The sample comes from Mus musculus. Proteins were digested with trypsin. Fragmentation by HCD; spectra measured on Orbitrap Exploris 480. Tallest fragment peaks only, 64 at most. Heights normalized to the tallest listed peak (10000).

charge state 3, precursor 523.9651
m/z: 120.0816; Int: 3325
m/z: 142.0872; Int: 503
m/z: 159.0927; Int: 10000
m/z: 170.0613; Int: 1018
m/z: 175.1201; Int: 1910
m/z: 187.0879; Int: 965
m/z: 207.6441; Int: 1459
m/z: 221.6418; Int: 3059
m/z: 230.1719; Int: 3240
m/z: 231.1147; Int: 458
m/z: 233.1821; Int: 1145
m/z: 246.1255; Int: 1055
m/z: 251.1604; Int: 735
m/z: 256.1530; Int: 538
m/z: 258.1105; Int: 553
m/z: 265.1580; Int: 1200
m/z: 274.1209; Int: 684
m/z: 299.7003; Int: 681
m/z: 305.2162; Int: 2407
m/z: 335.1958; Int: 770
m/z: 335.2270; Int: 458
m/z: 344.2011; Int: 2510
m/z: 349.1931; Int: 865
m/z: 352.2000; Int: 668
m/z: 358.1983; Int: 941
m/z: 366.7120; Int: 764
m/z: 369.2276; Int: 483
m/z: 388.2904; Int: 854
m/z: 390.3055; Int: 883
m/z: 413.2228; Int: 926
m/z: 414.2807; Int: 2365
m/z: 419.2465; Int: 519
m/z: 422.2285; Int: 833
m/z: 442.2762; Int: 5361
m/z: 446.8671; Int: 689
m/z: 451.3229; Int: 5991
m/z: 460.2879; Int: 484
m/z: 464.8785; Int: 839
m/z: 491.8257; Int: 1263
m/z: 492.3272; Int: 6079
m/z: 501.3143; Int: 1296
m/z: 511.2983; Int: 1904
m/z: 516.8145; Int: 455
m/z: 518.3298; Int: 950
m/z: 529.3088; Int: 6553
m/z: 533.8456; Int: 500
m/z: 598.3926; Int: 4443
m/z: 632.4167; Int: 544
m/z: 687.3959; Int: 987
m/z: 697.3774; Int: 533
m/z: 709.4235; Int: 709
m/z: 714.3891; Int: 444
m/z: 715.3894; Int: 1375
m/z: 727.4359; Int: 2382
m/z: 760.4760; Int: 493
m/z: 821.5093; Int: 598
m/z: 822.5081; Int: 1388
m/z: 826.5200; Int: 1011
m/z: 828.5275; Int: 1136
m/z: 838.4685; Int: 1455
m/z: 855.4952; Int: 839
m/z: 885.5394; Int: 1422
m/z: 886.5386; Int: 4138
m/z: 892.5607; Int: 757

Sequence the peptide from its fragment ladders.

The precursor ion at m/z 523.9651 carries charge 3+, so its neutral mass is 1568.873 Da.

y series | from C-terminus | start H2O + H+ (19.018):
y1 451.3229: +432.3051 = K(+304.21)
y2 598.3926: +147.0697 = F
y3 727.4359: +129.0433 = E
y4 855.4952: +128.0593 = Q
Last y ion to MH+: 714.39 = residues not identified by this step

b-ion series, N-terminus onward, starting at 1.007 (a proton):
b1 442.2762: +441.2689 = H with the terminal +304.21
b2 529.3088: +87.0326 = S
b3 715.3894: +186.0806 = W

The spectrum matches [+304.2071]-HSWQEFK[+304.2071], whose calculated mass is 1568.860 Da.

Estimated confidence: almost certain
Ion assignments: Imm-F (120.0816), Imm-W (159.0927), b1++ (221.6418), internal SW-CO (246.1255), b2-H2O++ (256.1530), internal QE (258.1105), b2++ (265.1580), internal SW (274.1209), y2++ (299.7003), tag ion (305.2162), b3-H2O++ (349.1931), b3++ (358.1983), b4-H2O++ (413.2228), a1 (414.2807), y4-H2O++ (419.2465), b4++ (422.2285), b1 (442.2762), y1 (451.3229), a2 (501.3143), b2-H2O (511.2983), b2 (529.3088), y2 (598.3926), a3 (687.3959), b3-H2O (697.3774), y3-H2O (709.4235), b3 (715.3894), y3 (727.4359), y4-NH3 (838.4685), y4 (855.4952)